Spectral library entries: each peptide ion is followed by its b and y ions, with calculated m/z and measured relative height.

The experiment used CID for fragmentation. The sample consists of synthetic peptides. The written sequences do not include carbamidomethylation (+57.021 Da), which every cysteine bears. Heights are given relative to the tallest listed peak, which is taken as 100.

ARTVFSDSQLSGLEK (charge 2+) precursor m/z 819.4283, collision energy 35
276.155   9% y2
329.193   4% b3
387.721   5% y7++
389.239   6% y3
428.262   4% b4
432.714   3% b8++
446.261   22% y4
488.751   2% y9++
496.743   2% b9++
532.267   3% y10++
533.293   25% y5
553.285   3% b10++
575.330   16% b5
596.801   3% b11++
625.312   7% b12++
646.377   18% y6
655.335   4% y12++
662.362   8% b6
681.854   7% b13++
705.859   6% y13++
746.376   11% b14++
774.436   6% y7
777.389   100% b7
783.910   12% y14++
861.468   79% y8
864.421   6% b8
976.495   9% y9
992.480   30% b9
1063.527   14% y10
1105.564   35% b10
1192.596   20% b11
1210.595   13% y11
1249.617   24% b12
1309.663   4% y12
1362.701   35% b13
1410.711   9% y13
1491.744   33% b14

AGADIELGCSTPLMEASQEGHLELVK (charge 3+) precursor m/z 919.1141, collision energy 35
315.130   2% b4
359.265   1% y3
428.214   4% b5
488.308   2% y4
526.790   2% y9++
557.257   5% b6
570.306   2% y10++
601.392   1% y5
670.341   9% b7
727.362   5% b8
735.867   2% y13++
738.451   2% y6
792.409   1% y14++
795.472   4% y7
840.935   11% y15++
887.393   17% b9
891.459   15% y16++
934.975   13% y17++
974.425   3% b10
1014.990   23% y18++
1043.501   100% y19++
1075.472   3% b11
1100.043   48% y20++
1134.517   1% b22++
1139.605   2% y10
1164.564   47% y21++
1199.038   3% b23++
1210.643   2% y11
1221.106   4% y22++
1278.620   2% y23++
1305.115   3% b25++
1339.685   2% y12

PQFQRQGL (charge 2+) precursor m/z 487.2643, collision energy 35
189.123   2% y2
226.119   40% b2
317.182   2% y3
329.177   3% b5++
373.187   12% b3
374.709   3% y6++
393.206   15% b6++
421.717   8% b7++
438.738   4% y7++
473.283   16% y4
501.246   5% b4
601.342   20% y5
657.347   6% b5
748.410   100% y6
785.405   2% b6
842.427   1% b7
876.469   8% y7

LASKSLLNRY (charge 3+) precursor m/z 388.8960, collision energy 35
185.128   7% b2
283.158   2% y4++
357.231   2% b7++
447.264   2% y7++
452.225   9% y3
490.780   100% y8++
526.298   62% y9++
565.309   4% y4
600.372   2% b6
765.425   2% y6

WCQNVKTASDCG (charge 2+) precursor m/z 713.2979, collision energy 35
236.070   20% y2
347.117   36% b2
351.097   12% y3
438.129   24% y4
475.176   11% b3
476.214   5% y9++
494.737   8% b8++
509.166   14% y5
540.243   2% y10++
589.219   9% b4
595.767   47% b10++
610.214   38% y6
620.258   11% y11++
675.782   33% b11++
688.287   73% b5
738.309   100% y7
816.382   17% b6
837.377   21% y8
917.430   11% b7
951.420   39% y9
988.467   41% b8
1075.499   14% b9
1079.479   56% y10
1190.526   39% b10
1239.509   3% y11

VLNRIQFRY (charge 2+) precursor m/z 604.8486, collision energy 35
338.182   7% y2
441.751   7% y6++
483.304   20% b4
485.251   20% y3
498.772   7% y7++
514.312   80% b8++
596.388   100% b5
613.309   20% y4
724.446   40% b6
726.393   33% y5
871.515   20% b7

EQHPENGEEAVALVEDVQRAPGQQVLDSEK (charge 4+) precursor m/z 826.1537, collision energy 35
363.187   3% y3
473.746   1% y8++
478.214   4% y4
485.923   1% y13+++
550.783   36% y10++
557.288   1% y15+++
561.228   8% b10++
586.301   11% y11++
591.298   8% y5
610.763   17% b11++
633.325   3% y17+++
646.281   35% b12++
664.352   35% y12++
671.020   2% y18+++
690.367   5% y6
694.699   14% y19+++
702.823   49% b13++
711.007   100% b19+++
727.722   10% y20+++
728.381   27% y13++
734.686   12% b20+++
735.306   14% b6
751.401   1% y21+++
752.357   46% b14++
767.036   2% b21+++
777.915   17% y14++
786.044   3% b22+++
792.327   2% b7
794.415   5% y22+++
816.879   19% b15++
818.425   2% y7
835.429   6% y15++
856.436   1% y24+++
871.416   12% b24+++
874.392   6% b16++
894.451   1% y25+++
899.950   73% y16++
904.439   20% b25+++
921.370   2% b8
923.926   15% b17++
937.465   2% y26+++
942.134   5% b26+++
946.484   6% y8
949.484   60% y17++
969.816   2% y27+++
980.476   6% b27+++
987.956   12% b18++
1003.505   8% y9
1006.026   35% y18++
1009.487   2% b28+++
1015.502   3% y28+++
1041.545   32% y19++
1050.412   2% b9
1052.501   4% b29+++
1058.188   2% y29+++
1066.006   20% b19++
1091.079   7% y20++
1100.558   69% y10
1101.525   98% b20++
1121.449   4% b10
1171.595   11% y11
1220.518   2% b11
1291.555   2% b12

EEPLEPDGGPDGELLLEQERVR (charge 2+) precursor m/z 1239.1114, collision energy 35
671.378   22% y11++
687.390   2% y5
805.928   1% y14++
834.439   100% y15++
940.479   21% y17++
1110.069   20% y20++
1136.474   5% b11
1155.684   2% y9
1174.590   5% y21++
1341.749   27% y11
1667.871   3% y15

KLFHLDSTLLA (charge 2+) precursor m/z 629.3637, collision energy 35
203.139   2% y2
526.314   2% b4
528.298   23% b9++
584.840   100% b10++
619.330   2% y6
639.398   2% b5
754.425   2% b6
869.473   1% y8
942.504   1% b8
1055.588   10% b9

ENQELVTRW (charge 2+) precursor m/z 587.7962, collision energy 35
205.097   29% y1
244.093   3% b2
337.703   4% y5++
361.198   28% y2
372.151   4% b3
462.246   100% y3
466.253   17% y7++
485.751   77% b8++
501.194   7% b4
523.275   2% y8++
561.314   77% y4
614.278   10% b5
674.398   31% y5
713.346   13% b6
803.441   17% y6
814.394   4% b7
931.500   7% y7
970.495   46% b8
1045.542   2% y8

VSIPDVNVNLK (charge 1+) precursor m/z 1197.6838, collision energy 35
374.240   6% y3
473.308   7% y4
587.351   20% y5
611.340   1% b6
686.420   41% y6
725.383   2% b7
801.446   2% y7
824.451   4% b8
898.499   100% y8
938.494   4% b9
1011.583   17% y9
1051.578   11% b10
1098.615   4% y10

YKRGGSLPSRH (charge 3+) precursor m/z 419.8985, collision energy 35
156.077   3% y1
248.635   55% y4++
281.658   1% b5++
305.177   2% y5++
312.178   1% y2
325.174   4% b6++
381.716   63% b7++
399.210   15% y3
430.243   4% b8++
448.267   1% b3
483.765   4% y9++
496.263   100% y4
505.288   4% b4
547.812   4% y10++
551.809   16% b10++
562.310   5% b5
609.347   2% y5
649.342   2% b6
762.426   19% b7

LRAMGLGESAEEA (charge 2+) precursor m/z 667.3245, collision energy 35
219.098   3% y2
270.192   4% b2
321.691   1% b6++
341.230   2% b3
348.140   3% y3
419.177   3% y4
458.239   2% b9++
472.270   13% b4
493.758   5% b10++
506.209   9% y5
529.292   5% b5
558.279   22% b11++
610.782   8% y12++
622.801   100% b12++
635.252   48% y6
642.376   28% b6
692.273   10% y7
699.397   6% b7
805.357   4% y8
828.440   26% b8
862.379   10% y9
915.472   8% b9
986.509   22% b10
993.419   3% y10
1064.456   7% y11
1115.551   37% b11